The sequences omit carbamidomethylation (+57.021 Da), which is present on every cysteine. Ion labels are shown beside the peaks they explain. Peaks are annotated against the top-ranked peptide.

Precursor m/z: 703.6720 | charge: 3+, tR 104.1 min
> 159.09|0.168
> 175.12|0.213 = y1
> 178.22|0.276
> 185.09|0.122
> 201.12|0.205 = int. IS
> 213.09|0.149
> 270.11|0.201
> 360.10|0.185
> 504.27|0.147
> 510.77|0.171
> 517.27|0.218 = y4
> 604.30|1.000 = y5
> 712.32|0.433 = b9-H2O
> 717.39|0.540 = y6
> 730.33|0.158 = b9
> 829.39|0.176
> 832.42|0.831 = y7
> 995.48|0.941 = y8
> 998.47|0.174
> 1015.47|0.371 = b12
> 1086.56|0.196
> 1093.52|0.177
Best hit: GTGGVDTAAVADVYDISNIDR (90%)
Monoisotopic mass: 2108.0022 Da
Explained intensity: 70%
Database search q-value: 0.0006
Protein: Creatine kinase S-type, mitochondrial (CKMT2, P17540)
Protein positions: 355-375
Organism: Homo sapiens
Order not fixed by the main ion series: G1-A9, V10-D12, N18-D20

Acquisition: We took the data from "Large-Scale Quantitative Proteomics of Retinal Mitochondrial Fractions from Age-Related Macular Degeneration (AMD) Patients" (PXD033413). The biological source of the sample is Homo sapiens. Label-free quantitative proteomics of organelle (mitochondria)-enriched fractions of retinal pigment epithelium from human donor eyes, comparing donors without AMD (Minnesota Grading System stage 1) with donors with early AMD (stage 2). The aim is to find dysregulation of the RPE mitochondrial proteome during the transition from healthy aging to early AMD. Sample details: material: retinal pigment epithelium, organelle-enriched fraction; clinical group: early AMD (Minnesota Grading System stage 2). Cleaved with trypsin. Measured on Orbitrap Fusion Lumos.